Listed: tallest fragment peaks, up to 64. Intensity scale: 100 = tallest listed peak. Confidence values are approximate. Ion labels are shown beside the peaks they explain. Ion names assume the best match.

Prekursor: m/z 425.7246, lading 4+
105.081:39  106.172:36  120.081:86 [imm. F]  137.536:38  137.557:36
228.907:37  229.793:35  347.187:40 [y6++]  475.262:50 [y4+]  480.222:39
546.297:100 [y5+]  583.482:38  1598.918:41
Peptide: LIGHGDIVSDFADGKR (60%)
Measured neutral mass: 1698.869 Da

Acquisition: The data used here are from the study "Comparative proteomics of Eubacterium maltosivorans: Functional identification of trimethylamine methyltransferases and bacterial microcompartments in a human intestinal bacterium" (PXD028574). Sample from Eubacterium maltosivorans. Proteins were digested with trypsin. Acquisition details: instrument Orbitrap Exploris 480, fragmentation HCD.